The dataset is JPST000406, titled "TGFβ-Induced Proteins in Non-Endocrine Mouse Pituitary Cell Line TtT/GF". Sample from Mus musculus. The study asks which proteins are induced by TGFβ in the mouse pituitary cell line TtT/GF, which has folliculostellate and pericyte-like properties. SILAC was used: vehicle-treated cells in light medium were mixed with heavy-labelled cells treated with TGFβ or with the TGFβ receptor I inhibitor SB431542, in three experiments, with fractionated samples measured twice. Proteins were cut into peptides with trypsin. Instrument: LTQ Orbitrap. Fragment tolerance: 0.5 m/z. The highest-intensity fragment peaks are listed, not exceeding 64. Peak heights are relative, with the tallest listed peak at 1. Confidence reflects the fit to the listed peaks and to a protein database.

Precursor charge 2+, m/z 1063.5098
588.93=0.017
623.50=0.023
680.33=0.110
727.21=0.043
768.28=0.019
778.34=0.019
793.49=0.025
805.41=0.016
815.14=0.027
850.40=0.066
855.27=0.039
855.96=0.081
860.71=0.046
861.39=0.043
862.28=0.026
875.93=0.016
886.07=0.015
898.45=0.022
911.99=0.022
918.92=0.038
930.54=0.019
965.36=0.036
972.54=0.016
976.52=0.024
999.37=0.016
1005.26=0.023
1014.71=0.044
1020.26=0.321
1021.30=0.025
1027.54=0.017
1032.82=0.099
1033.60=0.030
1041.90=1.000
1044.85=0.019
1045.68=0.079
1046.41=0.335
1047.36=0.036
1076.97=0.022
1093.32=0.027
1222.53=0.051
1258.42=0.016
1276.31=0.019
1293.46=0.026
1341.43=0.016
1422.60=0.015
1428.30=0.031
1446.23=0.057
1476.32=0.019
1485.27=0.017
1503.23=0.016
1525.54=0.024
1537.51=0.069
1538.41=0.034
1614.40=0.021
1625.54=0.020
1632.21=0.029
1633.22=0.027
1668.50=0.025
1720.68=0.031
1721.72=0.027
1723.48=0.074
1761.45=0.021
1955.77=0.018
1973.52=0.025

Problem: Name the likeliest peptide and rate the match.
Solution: MATVWDEAEQDGIGEEVLK(+6) - 99%

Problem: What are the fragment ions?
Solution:
680.33  y6
793.49  y7
850.40  y8
965.36  y9
1093.32  y10
1222.53  y11
1293.46  y12
1537.51  y14
1723.48  y15
911.99  y16++
1761.45  b16
815.14  b7-H2O
1614.40  b15-H2O
1005.26  a9
1538.41  y14 isotope

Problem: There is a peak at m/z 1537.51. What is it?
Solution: Ion y14 is the peak at m/z 1537.51: the last 14 residues (DEAEQDGIGEEVLK), charge 1+.

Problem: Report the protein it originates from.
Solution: 26S proteasome regulatory subunit 6A (Psmc3, O88685), residues 20 to 38.